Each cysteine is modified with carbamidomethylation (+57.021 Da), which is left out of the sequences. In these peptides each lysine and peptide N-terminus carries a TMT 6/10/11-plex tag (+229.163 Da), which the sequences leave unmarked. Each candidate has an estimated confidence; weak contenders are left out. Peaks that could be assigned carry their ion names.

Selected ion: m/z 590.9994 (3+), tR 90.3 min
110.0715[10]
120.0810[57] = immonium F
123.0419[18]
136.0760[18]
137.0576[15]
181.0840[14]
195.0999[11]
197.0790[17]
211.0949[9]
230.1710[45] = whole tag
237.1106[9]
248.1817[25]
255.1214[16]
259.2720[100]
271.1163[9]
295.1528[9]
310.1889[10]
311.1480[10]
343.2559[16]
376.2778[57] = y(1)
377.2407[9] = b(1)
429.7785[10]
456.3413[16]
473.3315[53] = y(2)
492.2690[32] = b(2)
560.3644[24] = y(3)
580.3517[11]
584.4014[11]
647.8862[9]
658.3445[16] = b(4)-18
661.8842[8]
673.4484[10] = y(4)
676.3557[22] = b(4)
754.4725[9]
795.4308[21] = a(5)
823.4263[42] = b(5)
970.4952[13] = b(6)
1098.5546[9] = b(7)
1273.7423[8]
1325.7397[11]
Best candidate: FDPSFFQISPK, probability 0.99
Molecular formula: C80[13C]8H129N15[15N]2O21; Precursor error: +0.3 ppm; Share of listed intensity explained: 50%; Backbone bonds with an ion: 9 of 10; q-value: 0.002; Source protein: Polyketide synthase PksJ (pksJ, P40806); Residues: 1828-1838; Order taken from the database: P3-S4

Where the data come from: The sample under study is from Bacillus subtilis PY79. Sample conditions: strain: PY79; material: mature spores; extract: high pH reversed-phase peptide fraction; fraction: 7. Proteins were subjected to digestion with trypsin. MS used: Orbitrap Fusion.